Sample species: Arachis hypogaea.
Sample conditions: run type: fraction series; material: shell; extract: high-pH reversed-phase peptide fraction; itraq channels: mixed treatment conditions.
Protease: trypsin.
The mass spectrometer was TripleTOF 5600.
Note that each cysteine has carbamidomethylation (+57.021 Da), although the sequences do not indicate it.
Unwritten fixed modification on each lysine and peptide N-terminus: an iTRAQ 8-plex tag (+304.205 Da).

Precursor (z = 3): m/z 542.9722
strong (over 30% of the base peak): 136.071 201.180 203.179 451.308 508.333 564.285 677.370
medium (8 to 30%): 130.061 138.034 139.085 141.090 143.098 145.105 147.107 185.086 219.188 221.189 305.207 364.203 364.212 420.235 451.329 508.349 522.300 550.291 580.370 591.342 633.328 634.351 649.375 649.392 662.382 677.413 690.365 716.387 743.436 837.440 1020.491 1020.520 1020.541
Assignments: 305.207 tag ion; 420.235 b1; 451.308 y1; 508.333 y2; 564.285 b3; 649.375 a4; 677.370 b4
Interpretation: DSGILDDVGK
Reliability: 99%
Modified residues: only the fixed ones
Molecular formula: C56[13C]14H119N17[15N]2O24
Intensity explained: 38%
Bonds covered: 5 of 9
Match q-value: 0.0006
Observed mass: 1625.895 Da